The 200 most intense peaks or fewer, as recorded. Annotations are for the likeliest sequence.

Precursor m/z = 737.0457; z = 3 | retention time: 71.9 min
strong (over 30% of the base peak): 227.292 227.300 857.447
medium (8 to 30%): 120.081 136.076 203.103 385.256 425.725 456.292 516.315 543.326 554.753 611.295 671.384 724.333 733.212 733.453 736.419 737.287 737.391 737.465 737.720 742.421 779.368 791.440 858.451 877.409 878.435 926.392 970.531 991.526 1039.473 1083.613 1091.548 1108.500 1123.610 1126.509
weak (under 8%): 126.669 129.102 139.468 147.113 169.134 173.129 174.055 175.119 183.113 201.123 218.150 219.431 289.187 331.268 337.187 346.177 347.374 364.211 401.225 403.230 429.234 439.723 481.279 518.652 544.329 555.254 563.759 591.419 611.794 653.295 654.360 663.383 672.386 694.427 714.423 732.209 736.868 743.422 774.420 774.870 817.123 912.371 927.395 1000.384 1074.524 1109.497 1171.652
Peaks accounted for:
136.076  imm(Y)
175.119  y1
346.177  b3-H2O
385.256  y3
429.234  int(DISL)
456.292  y4
543.326  y5
544.329  y5 iso1
653.295  b6
654.360  y6-NH3
671.384  y6
672.386  y6 iso1
724.333  b7
742.421  y7
743.422  y7 iso1
857.447  y8
858.451  y8 iso1
926.392  b9
927.395  b9 iso1
970.531  y9
1039.473  b10
1083.613  y10
1108.500  b11-H2O
1109.497  b11-H2O iso1
1126.509  b11
Hits:
1. YSLAM(ox)AASDISLLDAQSAPLR [almost certain]
Theoretical neutral mass: 2208.1096 Da | Taxon: Bos taurus | Measured neutral mass: 2208.115 Da | Residues whose order the peaks leave open: Y1-A6, S8-D9, P19-L20

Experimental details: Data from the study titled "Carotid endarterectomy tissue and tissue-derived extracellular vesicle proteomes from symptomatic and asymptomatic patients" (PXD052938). Sampled organism(s): Homo sapiens. For digestion, trypsin was used. The peptide ions were fragmented by HCD; the mass spectrometer was Orbitrap Exploris 480.